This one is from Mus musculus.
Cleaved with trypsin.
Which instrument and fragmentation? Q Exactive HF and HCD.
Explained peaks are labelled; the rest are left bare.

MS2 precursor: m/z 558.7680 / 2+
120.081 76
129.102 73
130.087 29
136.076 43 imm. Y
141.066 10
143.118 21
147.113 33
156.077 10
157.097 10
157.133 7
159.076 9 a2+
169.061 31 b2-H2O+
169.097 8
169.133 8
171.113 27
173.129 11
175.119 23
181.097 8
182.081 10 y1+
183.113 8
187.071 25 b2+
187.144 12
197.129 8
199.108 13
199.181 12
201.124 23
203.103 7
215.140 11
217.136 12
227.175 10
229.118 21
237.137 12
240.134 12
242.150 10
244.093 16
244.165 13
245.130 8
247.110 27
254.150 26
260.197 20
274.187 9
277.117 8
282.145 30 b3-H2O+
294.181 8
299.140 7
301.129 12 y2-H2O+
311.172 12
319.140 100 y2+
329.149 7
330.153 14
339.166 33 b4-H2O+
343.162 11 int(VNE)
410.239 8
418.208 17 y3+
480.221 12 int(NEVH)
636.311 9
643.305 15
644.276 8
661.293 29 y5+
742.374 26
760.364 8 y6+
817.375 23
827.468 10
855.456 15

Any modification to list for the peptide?
Modifications to report: none.

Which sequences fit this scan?
EGLGVNEVHY [firm]

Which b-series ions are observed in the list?
b2.